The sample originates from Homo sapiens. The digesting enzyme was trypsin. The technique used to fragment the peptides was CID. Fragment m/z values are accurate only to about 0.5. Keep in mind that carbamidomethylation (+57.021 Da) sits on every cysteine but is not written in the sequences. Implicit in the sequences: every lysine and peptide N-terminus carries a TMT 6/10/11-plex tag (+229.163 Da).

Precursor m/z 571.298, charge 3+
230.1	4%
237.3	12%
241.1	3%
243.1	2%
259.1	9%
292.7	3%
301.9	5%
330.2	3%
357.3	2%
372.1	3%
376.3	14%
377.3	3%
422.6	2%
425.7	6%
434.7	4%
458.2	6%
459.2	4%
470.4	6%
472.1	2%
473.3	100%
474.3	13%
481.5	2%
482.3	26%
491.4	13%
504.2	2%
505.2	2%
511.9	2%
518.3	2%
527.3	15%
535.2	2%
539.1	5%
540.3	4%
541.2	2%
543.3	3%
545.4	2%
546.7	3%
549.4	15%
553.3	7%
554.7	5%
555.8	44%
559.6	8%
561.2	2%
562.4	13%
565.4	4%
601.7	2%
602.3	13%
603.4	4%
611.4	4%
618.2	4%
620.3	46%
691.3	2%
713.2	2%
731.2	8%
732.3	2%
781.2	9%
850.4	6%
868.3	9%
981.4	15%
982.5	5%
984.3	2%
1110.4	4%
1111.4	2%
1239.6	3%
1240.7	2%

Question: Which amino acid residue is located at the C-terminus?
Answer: Lysine [K].

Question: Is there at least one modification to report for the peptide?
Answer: Nope.

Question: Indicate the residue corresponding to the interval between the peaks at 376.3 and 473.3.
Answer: The interval measures 97.0 and matches proline (P), residue mass 97.1.

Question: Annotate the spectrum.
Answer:
y2++: 237.3
y1+: 376.3
y1+ isotope: 377.3
b6-H2O++: 425.7
b6++: 434.7
y2+: 473.3
y2+ isotope: 474.3
b7-H2O++: 482.3
b7++: 491.4
b8-H2O++: 546.7
b8++: 555.8
y3+: 602.3
y3+ isotope: 603.4
b4+: 618.2
b5+: 781.2
b6+: 868.3
b7+: 981.4
b7+ isotope: 982.5
b8+: 1110.4
b8+ isotope: 1111.4
b9+: 1239.6
b9+ isotope: 1240.7

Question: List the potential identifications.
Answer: DEGSYSLEEPK (prob. 98%)

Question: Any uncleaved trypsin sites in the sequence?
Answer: No, none.